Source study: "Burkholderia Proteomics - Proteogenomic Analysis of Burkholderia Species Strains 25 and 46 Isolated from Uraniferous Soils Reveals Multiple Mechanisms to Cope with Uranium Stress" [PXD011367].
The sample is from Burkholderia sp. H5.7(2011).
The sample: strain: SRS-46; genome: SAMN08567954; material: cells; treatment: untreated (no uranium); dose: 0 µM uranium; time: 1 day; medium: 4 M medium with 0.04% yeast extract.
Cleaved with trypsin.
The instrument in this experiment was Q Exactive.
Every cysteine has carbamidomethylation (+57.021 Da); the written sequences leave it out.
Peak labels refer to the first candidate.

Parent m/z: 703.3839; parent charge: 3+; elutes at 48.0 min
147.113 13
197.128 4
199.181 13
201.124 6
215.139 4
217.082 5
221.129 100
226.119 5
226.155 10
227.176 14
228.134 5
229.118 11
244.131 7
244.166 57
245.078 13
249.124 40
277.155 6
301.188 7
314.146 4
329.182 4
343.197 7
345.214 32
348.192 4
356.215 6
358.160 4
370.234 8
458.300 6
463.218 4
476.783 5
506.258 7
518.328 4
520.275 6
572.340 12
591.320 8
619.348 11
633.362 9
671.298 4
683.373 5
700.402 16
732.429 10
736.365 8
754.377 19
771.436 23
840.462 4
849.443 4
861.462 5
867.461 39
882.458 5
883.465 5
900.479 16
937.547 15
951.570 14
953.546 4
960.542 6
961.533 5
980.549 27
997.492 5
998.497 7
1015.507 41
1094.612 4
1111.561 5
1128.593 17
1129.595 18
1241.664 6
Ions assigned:
y1 +K: 147.113
y2 +P: 244.166
y3 +T: 345.214
y4 +L: 458.300
y5 +N: 572.340
y6 +Q: 700.402
y7 +A: 771.436
y8 +E: 900.479
y9 +D: 1015.507
y10 +I: 1128.593
y11 +I: 1241.664
b2 +TF: 249.124
b3 +V: 348.192
b4 +D: 463.218
b5 +K: 591.320
b6 +Y: 754.377
b7 +L: 867.461
b8 +I: 980.549
b15++: 882.458
y2-H2O: 226.155
y6-NH3: 683.373
y9-H2O: 997.492
y10-NH3: 1111.561
b6-H2O: 736.365
b7-H2O: 849.443
a2: 221.129
int(LT-H2O): 197.128
int(LI-CO): 199.181
int(ID-CO): 201.124
int(LT): 215.139
int(DE-CO): 217.082
int(LI): 227.176
int(NL): 228.134
int(ID): 229.118
int(DK): 244.131
int(DE): 245.078
int(YL): 277.155
int(AQN): 314.146
int(NLT): 329.182
int(VDK): 343.197
int(IDE): 358.160
int(VDKY): 506.258
int(DKYL): 520.275
y10 13C: 1129.595
ID: TFVDKYLIIDEAQNLTPK
Confidence: 0.99
Modifications: none; Chemical formula: C97H154N22O30; Order not fixed by the main ion series: T1-F2